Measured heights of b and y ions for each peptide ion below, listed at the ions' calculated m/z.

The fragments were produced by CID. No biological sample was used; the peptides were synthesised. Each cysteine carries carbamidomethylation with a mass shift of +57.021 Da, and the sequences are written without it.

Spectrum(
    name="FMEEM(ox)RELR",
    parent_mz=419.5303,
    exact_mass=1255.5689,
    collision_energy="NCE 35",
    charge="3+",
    peaks=[(175.119, 13, "y1"), (209.126, 1, "y3^2"), (279.116, 108, "b2"), (287.177, 10, "y4^2"), (288.203, 49, "y2"), (360.695, 86, "y5^2"), (408.159, 32, "b3"), (425.216, 12, "y6^2"), (485.194, 8, "b7^2"), (489.737, 999, "y7^2"), (537.201, 24, "b4"), (541.736, 8, "b8^2"), (555.258, 406, "y8^2"), (573.347, 2, "y4"), (684.237, 3, "b5")]
)

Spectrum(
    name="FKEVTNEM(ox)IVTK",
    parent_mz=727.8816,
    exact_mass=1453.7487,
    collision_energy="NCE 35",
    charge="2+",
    peaks=[(248.160, 123, "y2"), (276.171, 267, "b2"), (347.229, 100, "y3"), (360.190, 4, "b6^2"), (405.213, 276, "b3"), (425.721, 10, "y7^2"), (460.313, 56, "y4"), (476.244, 50, "y8^2"), (504.282, 282, "b4"), (590.300, 13, "y10^2"), (604.305, 19, "b10^2"), (605.329, 148, "b5"), (607.348, 161, "y5"), (654.347, 156, "y11^2"), (654.829, 115, "b11^2"), (719.372, 409, "b6"), (736.391, 57, "y6"), (848.415, 74, "b7"), (850.434, 323, "y7"), (951.482, 898, "y8"), (995.450, 60, "b8"), (1050.550, 619, "y9"), (1108.534, 108, "b9"), (1179.593, 999, "y10"), (1207.603, 229, "b10"), (1307.688, 11, "y11"), (1308.650, 108, "b11")]
)

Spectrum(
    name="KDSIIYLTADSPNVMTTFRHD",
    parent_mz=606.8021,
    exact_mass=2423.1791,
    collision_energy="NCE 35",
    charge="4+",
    peaks=[(192.096, 1, "y4^3"), (214.106, 1, "y3^2"), (244.129, 13, "b2"), (271.104, 9, "y2"), (279.168, 2, "b5^2"), (287.640, 5, "y4^2"), (303.141, 1, "y7^3"), (331.161, 12, "b3"), (336.164, 2, "y8^3"), (338.164, 8, "y5^2"), (360.700, 38, "b6^2"), (374.178, 5, "y9^3"), (388.688, 24, "y6^2"), (406.529, 13, "y10^3"), (417.242, 141, "b7^2"), (427.205, 14, "y3"), (435.540, 16, "y11^3"), (444.245, 35, "b4"), (454.208, 84, "y7^2"), (467.766, 127, "b8^2"), (497.561, 48, "y13^3"), (503.284, 93, "b9^2"), (503.742, 93, "y8^2"), (531.244, 364, "y14^3"), (557.329, 174, "b5"), (560.764, 71, "y9^2"), (560.798, 71, "b10^2"), (568.939, 169, "y15^3"), (574.273, 52, "y4"), (609.290, 3, "y10^2"), (623.293, 34, "y16^3"), (652.806, 197, "y11^2"), (652.840, 197, "b12^2"), (675.321, 46, "y5"), (698.682, 9, "y18^3"), (710.320, 999, "y12^2"), (718.701, 17, "b19^3"), (720.393, 246, "b6"), (727.693, 23, "y19^3"), (745.838, 546, "y13^2"), (759.396, 15, "b14^2"), (776.369, 78, "y6"), (796.362, 729, "y14^2"), (824.916, 25, "b15^2"), (833.477, 155, "b7"), (852.904, 60, "y15^2"), (875.440, 22, "b16^2"), (907.409, 28, "y7"), (925.964, 91, "b17^2"), (934.436, 59, "y16^2"), (934.524, 59, "b8"), (999.498, 5, "b18^2"), (1005.562, 3, "b9"), (1006.477, 8, "y8"), (1047.520, 4, "y18^2"), (1077.549, 1, "b19^2"), (1120.520, 2, "y9"), (1120.589, 2, "b10"), (1207.620, 1, "b11"), (1217.573, 1, "y10"), (1304.605, 2, "y11"), (1304.673, 2, "b12")]
)